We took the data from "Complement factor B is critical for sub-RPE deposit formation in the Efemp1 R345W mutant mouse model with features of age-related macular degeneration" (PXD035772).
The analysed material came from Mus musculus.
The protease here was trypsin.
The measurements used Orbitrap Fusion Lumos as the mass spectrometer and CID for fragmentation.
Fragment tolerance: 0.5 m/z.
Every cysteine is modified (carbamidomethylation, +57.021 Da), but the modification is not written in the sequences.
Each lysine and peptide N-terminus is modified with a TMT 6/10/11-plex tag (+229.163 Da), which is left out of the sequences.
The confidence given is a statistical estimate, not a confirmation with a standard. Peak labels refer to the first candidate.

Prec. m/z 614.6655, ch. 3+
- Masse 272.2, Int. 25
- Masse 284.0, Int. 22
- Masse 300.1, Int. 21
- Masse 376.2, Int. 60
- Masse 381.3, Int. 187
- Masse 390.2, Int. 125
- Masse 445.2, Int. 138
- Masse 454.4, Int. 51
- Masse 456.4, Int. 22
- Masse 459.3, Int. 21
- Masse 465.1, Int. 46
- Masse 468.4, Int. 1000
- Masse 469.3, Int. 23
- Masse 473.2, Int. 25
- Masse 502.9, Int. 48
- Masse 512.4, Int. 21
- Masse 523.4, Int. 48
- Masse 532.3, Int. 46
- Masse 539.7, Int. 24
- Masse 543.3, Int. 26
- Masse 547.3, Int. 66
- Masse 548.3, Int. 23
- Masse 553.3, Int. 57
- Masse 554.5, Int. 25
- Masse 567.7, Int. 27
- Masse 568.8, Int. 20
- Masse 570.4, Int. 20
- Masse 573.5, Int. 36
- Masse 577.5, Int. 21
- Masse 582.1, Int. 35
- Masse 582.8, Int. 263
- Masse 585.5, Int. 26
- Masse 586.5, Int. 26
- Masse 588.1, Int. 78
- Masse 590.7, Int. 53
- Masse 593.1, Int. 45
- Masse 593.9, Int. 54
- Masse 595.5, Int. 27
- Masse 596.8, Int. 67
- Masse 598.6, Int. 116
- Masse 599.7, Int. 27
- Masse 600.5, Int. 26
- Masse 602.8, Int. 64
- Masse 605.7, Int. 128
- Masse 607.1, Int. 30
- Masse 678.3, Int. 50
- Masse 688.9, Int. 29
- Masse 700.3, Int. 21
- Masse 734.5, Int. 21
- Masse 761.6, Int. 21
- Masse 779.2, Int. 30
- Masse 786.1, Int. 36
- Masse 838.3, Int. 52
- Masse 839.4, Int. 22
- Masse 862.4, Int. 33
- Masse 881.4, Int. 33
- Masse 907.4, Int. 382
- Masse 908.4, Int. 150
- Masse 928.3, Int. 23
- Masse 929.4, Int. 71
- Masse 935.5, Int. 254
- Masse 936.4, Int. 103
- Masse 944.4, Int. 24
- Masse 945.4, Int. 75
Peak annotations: [(272.2, "y2"), (390.2, "b5++"), (468.4, "y9++"), (532.3, "y10++"), (547.3, "b3"), (548.3, "b3 13C"), (553.3, "y5"), (554.5, "y5 13C"), (582.8, "y11++"), (678.3, "b4"), (907.4, "b6"), (908.4, "b6 13C"), (935.5, "y9"), (936.4, "y9 13C")]
Putative peptide: VAM(ox)MTQPPSTPALPR
Estimated confidence: 0.90
Lower-ranked matches: VAMM(ox)TQPPSTPALPR (0.10)
Same sequence; the site is what is uncertain.
Chemical formula: C77[13C]4H137N20[15N]O23S2; Mass error: +0.2 ppm; Backbone bonds with an ion: 6 of 14; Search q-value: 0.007; Measured neutral mass: 1840.975 Da